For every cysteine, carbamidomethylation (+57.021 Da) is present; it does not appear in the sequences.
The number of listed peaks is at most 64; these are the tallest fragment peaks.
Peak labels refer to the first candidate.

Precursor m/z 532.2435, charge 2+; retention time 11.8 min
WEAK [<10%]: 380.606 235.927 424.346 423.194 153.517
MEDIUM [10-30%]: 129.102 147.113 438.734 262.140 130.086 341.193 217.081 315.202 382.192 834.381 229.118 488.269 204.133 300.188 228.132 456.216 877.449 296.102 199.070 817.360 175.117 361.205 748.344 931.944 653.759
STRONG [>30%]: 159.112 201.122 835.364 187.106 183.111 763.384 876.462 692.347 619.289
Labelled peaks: 147.113 (y1), 262.140 (y2), 361.205 (y3), 619.289 (y5), 748.344 (y6), 835.364 (y7), 229.118 (b2), 129.102 (y1-H2O), 130.086 (y1-NH3), 817.360 (y7-H2O), 201.122 (a2)
Call: EVSEEEVDK (0.99)
Modifications: none
Monoisotopic mass: 1062.4717 Da
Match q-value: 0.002

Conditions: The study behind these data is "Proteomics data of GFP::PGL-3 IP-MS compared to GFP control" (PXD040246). Sample: Caenorhabditis elegans. The sample: material: embryos; treatment: heat stress (26 °C); extract: GFP-Trap immunoprecipitation. The digest was prepared with trypsin. Spectra were acquired by HCD fragmentation; the instrument was Orbitrap Exploris 480.